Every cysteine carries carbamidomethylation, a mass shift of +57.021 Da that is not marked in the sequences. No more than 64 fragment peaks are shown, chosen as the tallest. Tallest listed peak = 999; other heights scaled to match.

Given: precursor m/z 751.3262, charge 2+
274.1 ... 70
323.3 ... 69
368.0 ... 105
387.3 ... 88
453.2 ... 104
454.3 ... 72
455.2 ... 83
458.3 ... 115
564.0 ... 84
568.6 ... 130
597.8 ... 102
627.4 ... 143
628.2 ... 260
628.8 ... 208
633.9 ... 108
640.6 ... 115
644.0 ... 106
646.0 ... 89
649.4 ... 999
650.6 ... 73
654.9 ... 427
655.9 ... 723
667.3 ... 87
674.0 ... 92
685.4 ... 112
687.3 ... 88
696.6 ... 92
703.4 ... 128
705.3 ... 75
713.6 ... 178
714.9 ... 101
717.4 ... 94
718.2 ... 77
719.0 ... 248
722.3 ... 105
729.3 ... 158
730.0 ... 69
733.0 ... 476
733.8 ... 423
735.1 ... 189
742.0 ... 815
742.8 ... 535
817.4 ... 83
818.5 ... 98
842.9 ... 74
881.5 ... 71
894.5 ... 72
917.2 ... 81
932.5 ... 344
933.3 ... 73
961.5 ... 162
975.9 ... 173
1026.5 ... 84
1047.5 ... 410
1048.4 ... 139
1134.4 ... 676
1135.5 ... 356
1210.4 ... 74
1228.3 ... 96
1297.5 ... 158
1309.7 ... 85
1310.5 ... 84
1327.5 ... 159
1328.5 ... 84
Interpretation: GFYSDDDDEALVR [near certain, 99%]
Modified residues: none
Error: +0.7 ppm
Bonds covered: 9 of 12
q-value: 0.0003
Species: Ceratopteris richardii
Order not fixed by the main ion series: G1-F2, D7-E9
What each peak is:
- 649.4: y11++
- 742.0: precursor-H2O++
- 1134.4: y10
- 1047.5: y9
- 1135.5: y10 M+1
- 932.5: y8
- 1327.5: b12
- 1297.5: y11
- 1048.4: y9 M+1
- 458.3: y4
- 387.3: y3
- 667.3: b6-H2O
- 1328.5: b12 M+1
- 455.2: b4
- 817.4: y7
- 1210.4: b11-H2O
- 933.3: y8 M+1
- 274.1: y2

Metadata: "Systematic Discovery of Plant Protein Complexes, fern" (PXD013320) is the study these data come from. Species sampled: Ceratopteris richardii. Conditions of this sample: run type: fraction series; material: frond extract; extract: native extract, size exclusion chromatography. The proteins had been digested by trypsin. Instrument for these spectra: Orbitrap Fusion. MS2 resolution: low (0.5 m/z tolerance).